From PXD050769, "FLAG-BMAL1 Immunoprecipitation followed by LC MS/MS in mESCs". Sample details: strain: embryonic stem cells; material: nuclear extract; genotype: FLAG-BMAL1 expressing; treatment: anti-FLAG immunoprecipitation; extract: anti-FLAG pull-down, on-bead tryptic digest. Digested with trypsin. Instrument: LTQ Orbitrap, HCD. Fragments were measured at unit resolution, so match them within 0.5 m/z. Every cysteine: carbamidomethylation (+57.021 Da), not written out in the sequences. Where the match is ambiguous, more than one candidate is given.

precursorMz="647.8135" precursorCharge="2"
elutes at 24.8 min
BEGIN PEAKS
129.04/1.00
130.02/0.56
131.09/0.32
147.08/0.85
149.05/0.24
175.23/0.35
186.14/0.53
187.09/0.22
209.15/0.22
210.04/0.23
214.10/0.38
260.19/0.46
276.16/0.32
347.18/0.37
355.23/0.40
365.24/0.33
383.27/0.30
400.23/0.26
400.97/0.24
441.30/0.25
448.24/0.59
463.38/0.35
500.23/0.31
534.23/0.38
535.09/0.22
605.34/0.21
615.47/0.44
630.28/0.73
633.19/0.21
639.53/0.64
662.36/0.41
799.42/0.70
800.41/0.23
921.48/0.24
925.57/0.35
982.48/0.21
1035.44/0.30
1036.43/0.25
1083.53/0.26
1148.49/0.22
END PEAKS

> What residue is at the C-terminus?
Lysine, symbol K.

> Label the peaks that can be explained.
m/z 129.04: y1-H2O+
m/z 147.08: y1+
m/z 209.15: b2+
m/z 260.19: y2+
m/z 365.24: b4-H2O+
m/z 383.27: b4+
m/z 400.23: y6++
m/z 500.23: y8++
m/z 534.23: y4+
m/z 605.34: a6+
m/z 633.19: b6+
m/z 662.36: y5+
m/z 799.42: y6+
m/z 800.41: y6+ iso1
m/z 921.48: b8+
m/z 982.48: y8-NH3+
m/z 1035.44: b9+
m/z 1036.43: b9+ iso1
m/z 1148.49: b10+

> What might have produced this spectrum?
[Gln->pyro-Glu]-QPSSLHQCNLK (99%)

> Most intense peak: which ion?
The peak at m/z 129.04 belongs to y1-H2O+, i.e. the last residue (K), charge 1+ after loss of water.